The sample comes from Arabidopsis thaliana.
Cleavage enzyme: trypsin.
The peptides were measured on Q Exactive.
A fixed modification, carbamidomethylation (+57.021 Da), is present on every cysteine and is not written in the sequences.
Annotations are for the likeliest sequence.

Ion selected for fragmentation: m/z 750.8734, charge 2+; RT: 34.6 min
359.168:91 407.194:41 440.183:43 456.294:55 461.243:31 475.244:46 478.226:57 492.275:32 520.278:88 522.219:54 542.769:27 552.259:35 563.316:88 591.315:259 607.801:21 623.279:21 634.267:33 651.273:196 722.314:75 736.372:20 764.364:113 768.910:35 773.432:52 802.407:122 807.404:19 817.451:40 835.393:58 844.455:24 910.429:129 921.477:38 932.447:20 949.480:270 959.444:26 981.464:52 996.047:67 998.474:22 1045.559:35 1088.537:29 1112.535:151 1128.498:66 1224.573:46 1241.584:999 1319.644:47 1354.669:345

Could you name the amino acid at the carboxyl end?
Q (glutamine).

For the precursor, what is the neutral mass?
The value is 1499.732 Da, the product of (m/z − 1.00728) and 2.

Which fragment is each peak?
1241.584 [b10] | 1354.669 [b11] | 949.480 [b8] | 591.315 [b5] | 651.273 [int(PNFYE)] | 1112.535 [b9] | 910.429 [y7] | 802.407 [b7] | 764.364 [int(PNFYEI)] | 520.278 [b4] | 563.316 [a5] | 981.464 [y8] | 1224.573 [b10-NH3] | 475.244 [b8(2+)] | 440.183 [int(FYE)] | 407.194 [b3] | 552.259 [y4] | 932.447 [b8-NH3]

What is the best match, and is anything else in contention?
#1 KDYIAPNFYEIQ: 99%

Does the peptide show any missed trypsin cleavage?
The peptide has 1, after K1.

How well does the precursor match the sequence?
Error in ppm: +1.7 (calculated m/z 750.8721).

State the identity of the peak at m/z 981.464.
m/z 981.464 is due to y8, that is, the last 8 residues (APNFYEIQ), charge 1+.

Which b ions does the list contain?
b3, b4, b5, b7, b8, b9, b10 and b11.